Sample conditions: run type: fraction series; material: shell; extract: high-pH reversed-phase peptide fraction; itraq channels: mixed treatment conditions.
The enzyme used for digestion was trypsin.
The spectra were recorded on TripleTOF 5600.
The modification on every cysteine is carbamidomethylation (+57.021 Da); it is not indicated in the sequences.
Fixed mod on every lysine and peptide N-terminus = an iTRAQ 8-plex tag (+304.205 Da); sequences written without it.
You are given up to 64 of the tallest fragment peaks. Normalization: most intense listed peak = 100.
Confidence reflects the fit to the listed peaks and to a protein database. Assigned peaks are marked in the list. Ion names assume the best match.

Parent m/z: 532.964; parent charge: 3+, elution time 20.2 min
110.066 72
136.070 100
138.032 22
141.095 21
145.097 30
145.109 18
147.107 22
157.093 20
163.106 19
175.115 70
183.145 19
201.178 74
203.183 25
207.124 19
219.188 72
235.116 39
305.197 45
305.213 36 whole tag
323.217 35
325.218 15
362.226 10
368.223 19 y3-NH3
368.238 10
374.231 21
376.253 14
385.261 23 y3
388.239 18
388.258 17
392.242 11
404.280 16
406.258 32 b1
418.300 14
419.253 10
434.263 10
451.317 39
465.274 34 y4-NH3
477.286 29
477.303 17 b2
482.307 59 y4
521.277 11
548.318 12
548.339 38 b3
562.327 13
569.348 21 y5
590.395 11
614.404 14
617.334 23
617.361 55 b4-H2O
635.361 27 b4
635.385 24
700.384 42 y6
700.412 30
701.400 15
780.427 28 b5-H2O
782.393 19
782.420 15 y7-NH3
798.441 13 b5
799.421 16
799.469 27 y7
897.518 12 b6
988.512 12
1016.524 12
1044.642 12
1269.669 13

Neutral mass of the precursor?
1595.870 Da, i.e. (m/z − 1.00728) × 3.

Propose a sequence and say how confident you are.
TAASYVMSPPIR (prob. 0.99)

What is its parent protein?
dihydropyrimidinase (Ahy_A07g031496, A0A445C471), residues 331 to 342 (shared; other genes: 1).

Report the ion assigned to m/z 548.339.
The peak at m/z 548.339 is b3: the first 3 residues (TAA), charge 1+.

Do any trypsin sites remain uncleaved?
It has none.